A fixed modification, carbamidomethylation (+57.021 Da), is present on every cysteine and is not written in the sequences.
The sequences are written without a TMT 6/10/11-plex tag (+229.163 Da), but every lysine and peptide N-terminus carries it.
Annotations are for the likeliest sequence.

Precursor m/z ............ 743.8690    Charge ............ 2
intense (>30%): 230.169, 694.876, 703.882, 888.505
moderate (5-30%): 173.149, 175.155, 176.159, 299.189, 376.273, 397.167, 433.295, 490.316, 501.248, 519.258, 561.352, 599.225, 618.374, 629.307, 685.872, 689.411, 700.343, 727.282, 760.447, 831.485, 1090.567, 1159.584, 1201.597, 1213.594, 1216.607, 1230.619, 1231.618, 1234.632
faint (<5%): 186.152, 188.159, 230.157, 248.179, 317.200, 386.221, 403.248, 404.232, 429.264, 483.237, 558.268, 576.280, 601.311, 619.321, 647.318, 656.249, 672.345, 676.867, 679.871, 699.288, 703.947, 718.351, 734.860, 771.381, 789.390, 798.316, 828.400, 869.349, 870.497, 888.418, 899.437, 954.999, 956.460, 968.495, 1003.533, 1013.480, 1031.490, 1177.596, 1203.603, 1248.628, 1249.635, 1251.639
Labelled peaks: 230.169 cleaved tag, 376.273 y1, 386.221 b2-H3PO4, 397.167 b1, 433.295 y2, 490.316 y3, 501.248 b3-H3PO4, 558.268 b4-H3PO4, 561.352 y4, 599.225 b3, 618.374 y5, 629.307 b5-H3PO4, 656.249 b4, 689.411 y6, 694.876 prec-H3PO4++, 699.288 a5, 700.343 b6-H3PO4, 727.282 b5, 734.860 prec-H2O++, 760.447 y7, 771.381 b7-H3PO4, 798.316 b6, 828.400 b8-H3PO4, 831.485 y8, 869.349 b7, 888.505 y9, 899.437 b9-H3PO4, 956.460 b10-H3PO4, 1003.533 y10, 1013.480 b11-H3PO4, 1090.567 y11
Peptide: S[Phospho]SDGAAAGAGGK
Confidence: 0.95
PTMs: phosphorylation on S1 | Elemental formula: C52[13C]8H102N15[15N]2O24P | Precursor error: +0.3 ppm | Matched intensity: 57% | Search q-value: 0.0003 | Observed mass: 1485.723 Da

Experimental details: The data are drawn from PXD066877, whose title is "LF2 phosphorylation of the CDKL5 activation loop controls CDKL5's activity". This one is from Chlamydomonas reinhardtii. Experimental condition: method: TMT 6-plex, Q Exactive Plus. Proteolysis was carried out with trypsin. MS2 fragmentation method: HCD.